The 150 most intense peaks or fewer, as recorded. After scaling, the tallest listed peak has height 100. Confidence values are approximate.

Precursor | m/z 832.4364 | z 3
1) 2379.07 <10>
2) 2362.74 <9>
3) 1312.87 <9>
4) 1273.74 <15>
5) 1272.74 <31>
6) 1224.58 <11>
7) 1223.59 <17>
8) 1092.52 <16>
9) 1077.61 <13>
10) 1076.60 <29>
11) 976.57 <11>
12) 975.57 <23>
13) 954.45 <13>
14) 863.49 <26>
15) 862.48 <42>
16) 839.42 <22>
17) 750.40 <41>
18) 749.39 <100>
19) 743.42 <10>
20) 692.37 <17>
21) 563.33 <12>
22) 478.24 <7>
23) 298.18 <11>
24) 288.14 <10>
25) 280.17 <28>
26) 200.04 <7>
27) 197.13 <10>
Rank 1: WTAISALEYGMPVTLIGEAVFAR - strong
Error: -2.3 ppm
From protein: 6-phosphogluconate dehydrogenase, decarboxylating (Pgd, Q9DCD0)
Protein positions: 266-288
Taxon: Mus musculus
Neutral mass: 2494.287 Da
Order not shown by the fragments: W1-T2, A3-L7, E8-G10, P12-V13, A19-R23
Labelled peaks:
563.33 → y5
692.37 → y6 +E
749.39 → y7 +G
862.48 → y8 +I
975.57 → y9 +L
1076.60 → y10 +T
1272.74 → y12 +PV
288.14 → b2 +WT
743.42 → b7
1092.52 → b10 +EYG
1223.59 → b11 +M
197.13 → internal PV
280.17 → internal PVT-H2O
298.18 → internal PVT
863.49 → y8 M+1
976.57 → y9 M+1
1077.61 → y10 M+1
1273.74 → y12 M+1

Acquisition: Species: Mus musculus. Protease used: trypsin. Instrument and fragmentation method: Orbitrap Exploris 480, HCD.